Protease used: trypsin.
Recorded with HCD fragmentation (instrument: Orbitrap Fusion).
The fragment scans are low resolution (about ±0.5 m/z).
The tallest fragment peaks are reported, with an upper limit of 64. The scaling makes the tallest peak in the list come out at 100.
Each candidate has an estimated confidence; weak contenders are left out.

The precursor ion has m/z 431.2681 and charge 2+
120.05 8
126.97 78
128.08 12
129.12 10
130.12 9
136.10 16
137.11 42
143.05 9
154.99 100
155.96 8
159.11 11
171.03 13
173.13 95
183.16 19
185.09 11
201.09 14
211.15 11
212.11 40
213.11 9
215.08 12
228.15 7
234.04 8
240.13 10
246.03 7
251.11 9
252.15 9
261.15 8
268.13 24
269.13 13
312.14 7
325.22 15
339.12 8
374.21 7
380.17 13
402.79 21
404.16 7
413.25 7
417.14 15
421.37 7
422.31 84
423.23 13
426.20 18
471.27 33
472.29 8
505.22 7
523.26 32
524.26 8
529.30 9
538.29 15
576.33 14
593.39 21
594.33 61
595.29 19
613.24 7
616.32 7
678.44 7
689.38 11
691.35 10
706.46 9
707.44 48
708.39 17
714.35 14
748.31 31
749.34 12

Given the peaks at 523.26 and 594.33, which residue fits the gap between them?
Observed 71.07, residue mass 71.04, matched to alanine (A).

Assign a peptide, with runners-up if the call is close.
GPLATPIGK(+8.01) (confidence 0.99)

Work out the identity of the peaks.
mz,ion
126.97,a2
137.11,y1-H2O or b2-H2O
154.99,b2 or y1
212.11,y2
240.13,a3
268.13,b3
325.22,y3
339.12,b4
402.79,y8^2
404.16,y4-H2O
505.22,y5-H2O
523.26,y5
524.26,y5 M+1
576.33,y6-H2O
594.33,y6
595.29,y6 M+1
689.38,b8-H2O or y7-H2O
707.44,y7
708.39,y7 M+1

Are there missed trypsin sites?
None were missed.

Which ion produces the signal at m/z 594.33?
m/z 594.33: y6, the last 6 residues (ATPIGK), charge 1+.

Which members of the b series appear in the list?
b3 and b4.

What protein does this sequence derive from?
Isocitrate dehydrogenase [NAD] subunit 2, mitochondrial (IDH2, P28241), residues 101 to 109.